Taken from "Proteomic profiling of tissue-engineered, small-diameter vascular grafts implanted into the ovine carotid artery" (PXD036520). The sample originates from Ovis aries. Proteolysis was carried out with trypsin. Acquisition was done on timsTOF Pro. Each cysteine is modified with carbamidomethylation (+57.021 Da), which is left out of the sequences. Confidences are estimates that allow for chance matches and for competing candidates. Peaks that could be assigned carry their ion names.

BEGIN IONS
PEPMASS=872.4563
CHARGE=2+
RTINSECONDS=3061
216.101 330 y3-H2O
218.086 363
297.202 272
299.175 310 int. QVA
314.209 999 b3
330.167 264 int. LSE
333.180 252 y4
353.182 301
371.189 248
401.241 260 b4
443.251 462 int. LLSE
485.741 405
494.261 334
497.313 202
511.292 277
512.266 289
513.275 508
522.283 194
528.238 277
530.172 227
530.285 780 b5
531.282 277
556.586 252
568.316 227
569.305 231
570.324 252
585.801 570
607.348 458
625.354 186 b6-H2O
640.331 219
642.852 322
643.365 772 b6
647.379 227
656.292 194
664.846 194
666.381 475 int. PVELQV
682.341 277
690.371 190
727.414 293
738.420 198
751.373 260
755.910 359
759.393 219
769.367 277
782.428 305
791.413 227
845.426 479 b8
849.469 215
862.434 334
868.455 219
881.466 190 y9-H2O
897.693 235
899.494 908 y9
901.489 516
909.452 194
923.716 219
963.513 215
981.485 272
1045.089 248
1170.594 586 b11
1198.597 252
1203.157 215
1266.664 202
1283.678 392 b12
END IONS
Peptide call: SLLSELSDPVELQVAGS, 0.99
Mods: none | Formula: C75H126N18O29 | Calculated mass: 1742.8938 Da | Precursor error: +2.4 ppm | Intensity explained: 37% | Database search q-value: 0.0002